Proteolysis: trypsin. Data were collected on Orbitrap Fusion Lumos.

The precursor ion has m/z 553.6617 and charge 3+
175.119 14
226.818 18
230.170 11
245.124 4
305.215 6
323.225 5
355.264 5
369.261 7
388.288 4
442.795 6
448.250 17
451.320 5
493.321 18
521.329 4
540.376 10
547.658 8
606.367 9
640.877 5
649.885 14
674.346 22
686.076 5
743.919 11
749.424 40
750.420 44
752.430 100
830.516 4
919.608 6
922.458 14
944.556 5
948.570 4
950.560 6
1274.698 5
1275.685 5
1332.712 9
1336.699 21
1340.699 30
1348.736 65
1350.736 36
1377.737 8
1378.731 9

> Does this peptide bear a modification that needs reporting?
Yes, record a TMTpro tag on the N-terminus and a TMTpro tag on K1.

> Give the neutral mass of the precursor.
Multiplying (m/z − 1.00728) by 3 gives a neutral mass of 1657.963 Da.

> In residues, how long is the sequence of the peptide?
9 amino acid residues.

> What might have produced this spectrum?
[+304.2071]-K[+304.2071]FTPESVSR, 99%

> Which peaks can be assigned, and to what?
y6 = 674.346, b3^2 = 493.321, y4 = 448.250, y8 = 922.458, b6^2 = 649.885, y1 = 175.119, b5^2 = 606.367, precursor-H2O^3 = 547.658, b1^2 = 369.261, b2^2 = 442.795, whole tag = 305.215, b6-H2O^2 = 640.877, y2-NH3 = 245.124

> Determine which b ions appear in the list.
b1, b2, b3, b5 and b6.

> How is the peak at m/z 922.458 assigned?
Assignment for m/z 922.458: y8, i.e. the last 8 residues (FTPESVSR), charge 1+.